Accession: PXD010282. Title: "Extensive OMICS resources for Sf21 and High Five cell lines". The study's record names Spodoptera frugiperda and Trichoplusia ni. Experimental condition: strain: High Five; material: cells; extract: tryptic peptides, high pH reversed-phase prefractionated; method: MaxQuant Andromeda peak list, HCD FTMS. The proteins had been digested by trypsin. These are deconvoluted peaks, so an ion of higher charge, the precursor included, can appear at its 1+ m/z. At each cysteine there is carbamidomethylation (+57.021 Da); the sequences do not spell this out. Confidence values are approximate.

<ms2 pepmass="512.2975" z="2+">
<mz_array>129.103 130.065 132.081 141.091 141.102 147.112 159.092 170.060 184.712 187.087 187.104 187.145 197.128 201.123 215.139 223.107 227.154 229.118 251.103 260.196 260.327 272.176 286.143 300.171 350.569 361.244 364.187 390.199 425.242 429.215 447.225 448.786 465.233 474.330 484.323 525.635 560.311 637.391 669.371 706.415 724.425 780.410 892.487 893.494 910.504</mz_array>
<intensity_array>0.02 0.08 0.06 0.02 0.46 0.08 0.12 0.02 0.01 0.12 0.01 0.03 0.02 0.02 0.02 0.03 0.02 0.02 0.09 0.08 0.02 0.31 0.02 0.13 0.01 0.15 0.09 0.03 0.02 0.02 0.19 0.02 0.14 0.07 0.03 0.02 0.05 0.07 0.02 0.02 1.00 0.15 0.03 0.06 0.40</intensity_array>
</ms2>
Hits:
* LWSYLTIK	99%
Elemental formula: C51H78N10O12
Calculated mass: 1022.5801 Da
Explained intensity: 66%
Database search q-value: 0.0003
Measured neutral mass: 1022.580 Da
Stretches of unproven order: none
Assigned peaks:
147.112 y1+ +K
260.196 y2+ +I
361.244 y3+ +T
474.330 y4+ +L
637.391 y5+ +Y
724.425 y6+ +S
910.504 y7+ +W
300.171 b2+ +LW
129.103 y1-H2O+
706.415 y6-H2O+
892.487 y7-H2O+
272.176 a2+
187.145 LT-CO internal
197.128 LT-H2O internal
215.139 LT internal
223.107 SY-CO internal
251.103 SY internal
364.187 SYL internal
465.233 SYLT internal
159.092 imm W